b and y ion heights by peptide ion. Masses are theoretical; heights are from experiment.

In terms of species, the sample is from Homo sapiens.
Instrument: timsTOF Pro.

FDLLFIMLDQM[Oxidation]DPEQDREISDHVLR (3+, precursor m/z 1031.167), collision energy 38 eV
376.187 -- 100 b3+;
524.330 -- 91 y4+;
854.916 -- 83 y14++;
992.463 -- 83 y16++;
749.423 -- 79 b6+;
636.339 -- 68 b5+;
1049.977 -- 67 y17++;
797.403 -- 65 y13++;
1106.519 -- 63 y18++;
620.326 -- 50 y10++;
993.548 -- 50 b8+;
1302.115 -- 49 y21++;
1228.581 -- 46 y20++;
1172.039 -- 44 y19++;
880.464 -- 42 b7+;
684.355 -- 22 y11++

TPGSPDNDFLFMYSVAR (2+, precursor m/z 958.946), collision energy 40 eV
784.311 -- 100 b8+;
873.429 -- 97 y7+;
1362.651 -- 64 y11+;
343.161 -- 50 b4+;
1322.572 -- 41 b12+;
986.513 -- 35 y8+;
726.360 -- 26 y6+

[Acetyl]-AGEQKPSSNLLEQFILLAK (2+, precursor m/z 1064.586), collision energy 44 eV
556.273 -- 100 b5+;
300.119 -- 80 b3+;
331.234 -- 70 y3+;
1167.600 -- 59 b11+;
1187.740 -- 58 y10+;
740.357 -- 40 b7+;
827.389 -- 39 b8+

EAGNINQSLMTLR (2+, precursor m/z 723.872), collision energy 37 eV
288.203 -- 100 y2+;
720.407 -- 97 y6+;
520.291 -- 94 y4+;
389.251 -- 81 y3+;
962.509 -- 81 y8+;
727.337 -- 76 b7+;
485.235 -- 70 b5+;
599.278 -- 65 b6+;
1075.593 -- 49 y9+;
1246.657 -- 48 y11+;
848.466 -- 47 y7+;
372.151 -- 42 b4+;
633.375 -- 36 y5+

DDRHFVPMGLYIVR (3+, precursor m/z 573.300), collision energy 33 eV
720.440 -- 100 y6+;
387.162 -- 90 b3+;
663.419 -- 64 y5+;
851.481 -- 60 y7+;
770.358 -- 58 b6+;
550.335 -- 38 y4+

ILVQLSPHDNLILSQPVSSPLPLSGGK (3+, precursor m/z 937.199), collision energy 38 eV
615.846 -- 100 b11++;
672.388 -- 100 b12++;
559.304 -- 81 b10++;
768.461 -- 80 y8+;
728.930 -- 79 b13++;
569.827 -- 63 y12++;
558.325 -- 61 y6+;
1138.647 -- 54 y12+;
677.372 -- 43 y14++;
942.525 -- 29 y10+;
1266.705 -- 19 y13+

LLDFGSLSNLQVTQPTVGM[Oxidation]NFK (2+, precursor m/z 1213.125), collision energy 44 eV
909.450 -- 100 y8+;
612.281 -- 86 y5+;
746.408 -- 80 b7+;
833.440 -- 75 b8+;
546.292 -- 67 b5+;
1060.567 -- 65 b10+;
1138.556 -- 64 y10+;
1037.508 -- 55 y9+;
1365.683 -- 55 y12+;
633.324 -- 45 b6+;
1237.625 -- 45 y11+;
947.483 -- 44 b9+;
1287.694 -- 43 b12+;
1516.801 -- 40 b14+;
711.349 -- 26 y6+

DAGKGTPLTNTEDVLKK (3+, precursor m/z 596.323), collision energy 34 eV
487.360 -- 100 y4+;
731.430 -- 86 y6+;
421.224 -- 80 b9++;
1047.568 -- 73 y9+;
740.394 -- 71 b8+;
841.441 -- 67 b9+;
388.292 -- 63 y3+;
772.438 -- 56 y14++;
627.310 -- 54 b7+;
832.477 -- 51 y7+;
530.257 -- 46 b6+;
708.391 -- 30 y13++;
955.484 -- 24 b10+

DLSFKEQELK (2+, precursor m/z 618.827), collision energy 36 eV
517.298 -- 100 y4+;
848.415 -- 95 b7+;
1008.536 -- 81 y8+;
646.341 -- 73 y5+;
389.239 -- 60 y3+;
260.197 -- 43 y2+;
774.436 -- 43 y6+;
720.356 -- 36 b6+;
977.457 -- 36 b8+;
921.504 -- 32 y7+

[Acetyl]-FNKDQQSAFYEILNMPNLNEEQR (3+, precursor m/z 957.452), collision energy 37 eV
679.330 -- 100 y11++;
565.767 -- 98 y9++;
881.925 -- 67 y14++;
999.485 -- 55 y8+;
735.872 -- 50 y12++;
675.306 -- 45 y5+;
675.310 -- 43 b5+;
902.433 -- 39 y7+;
1034.494 -- 37 y17++;
757.352 -- 37 b12++;
813.894 -- 37 b13++;
803.368 -- 36 b6+;
500.246 -- 35 y8++;
1244.569 -- 31 y10+;
1130.526 -- 29 y9+;
1357.653 -- 25 y11+;
432.224 -- 6 b3+